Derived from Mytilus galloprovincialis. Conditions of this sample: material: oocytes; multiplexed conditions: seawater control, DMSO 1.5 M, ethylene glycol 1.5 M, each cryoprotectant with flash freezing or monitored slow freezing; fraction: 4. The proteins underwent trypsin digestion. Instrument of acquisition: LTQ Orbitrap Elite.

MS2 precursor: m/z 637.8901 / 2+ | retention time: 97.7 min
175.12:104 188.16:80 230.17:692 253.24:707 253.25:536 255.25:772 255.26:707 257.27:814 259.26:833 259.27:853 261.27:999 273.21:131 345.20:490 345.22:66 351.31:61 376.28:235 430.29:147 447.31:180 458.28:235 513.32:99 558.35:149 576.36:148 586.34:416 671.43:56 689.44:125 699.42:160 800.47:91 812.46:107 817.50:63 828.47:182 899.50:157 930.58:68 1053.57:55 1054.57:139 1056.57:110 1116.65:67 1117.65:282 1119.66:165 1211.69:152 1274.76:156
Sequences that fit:
1. [+229.1629]-DLQLEAK[+229.1629]: confident
Formula: C51[13C]8H101N11[15N]2O17
Calculated monoisotopic mass: 1273.7647 Da
Error: +0.7 ppm
Share of listed intensity explained: 32%
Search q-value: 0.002
Source protein: Oxaloacetate tautomerase FAHD1, mitochondrial (MGAL_10B071490, A0A8B6D5D2)
Position in protein: 103-109
Protein's organism: Mytilus galloprovincialis
Neutral mass: 1273.766 Da
Ion assignments:
230.17	cleaved tag
345.20	b1
586.34	b3
458.28	b2
376.28	y1
828.47	b5
447.31	y2
699.42	b4
899.50	b6
558.35	a3
576.36	y3
430.29	a2
689.44	y4
800.47	y5-17
930.58	y6
345.22	y4^2
817.50	y5
671.43	y4-18